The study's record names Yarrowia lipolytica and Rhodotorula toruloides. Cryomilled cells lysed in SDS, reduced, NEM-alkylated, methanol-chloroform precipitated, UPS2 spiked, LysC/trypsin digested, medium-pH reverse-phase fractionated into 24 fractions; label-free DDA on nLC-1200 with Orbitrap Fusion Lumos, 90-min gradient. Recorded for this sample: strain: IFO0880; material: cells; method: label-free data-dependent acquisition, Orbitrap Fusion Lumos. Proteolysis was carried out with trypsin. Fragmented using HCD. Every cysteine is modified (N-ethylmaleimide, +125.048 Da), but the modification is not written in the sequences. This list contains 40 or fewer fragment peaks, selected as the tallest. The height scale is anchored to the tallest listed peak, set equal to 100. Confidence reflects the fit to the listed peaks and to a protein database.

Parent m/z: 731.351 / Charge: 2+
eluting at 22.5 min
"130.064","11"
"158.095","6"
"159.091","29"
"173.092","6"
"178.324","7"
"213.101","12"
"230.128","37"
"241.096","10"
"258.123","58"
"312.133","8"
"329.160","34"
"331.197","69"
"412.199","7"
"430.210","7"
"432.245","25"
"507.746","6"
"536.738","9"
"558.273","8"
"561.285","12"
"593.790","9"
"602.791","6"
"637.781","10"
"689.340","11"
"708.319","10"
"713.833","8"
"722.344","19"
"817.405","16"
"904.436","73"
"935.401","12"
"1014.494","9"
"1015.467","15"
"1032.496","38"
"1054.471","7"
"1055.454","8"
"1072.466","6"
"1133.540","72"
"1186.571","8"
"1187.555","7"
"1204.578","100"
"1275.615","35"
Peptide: WAATQSQQETPSK [99%]
Mods: none
Molecular formula: C62H96N18O23
Calculated monoisotopic mass: 1460.6896 Da
Matched intensity: 85%
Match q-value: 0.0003
Order not shown by the fragments: P11-K13
Fragment ions:
331.197,y3
432.245,y4
561.285,y5
689.340,y6
817.405,y7
904.436,y8
1032.496,y9
1133.540,y10
1204.578,y11
602.791,y11 2+
1275.615,y12
258.123,b2
329.160,b3
430.210,b4
558.273,b5
1014.494,y9-H2O
1015.467,y9-NH3
507.746,y9-H2O 2+
1186.571,y11-H2O
1187.555,y11-NH3
593.790,y11-H2O 2+
412.199,b4-H2O
230.128,a2
722.344,p-H2O 2+
173.092,int. AT
159.091,imm. W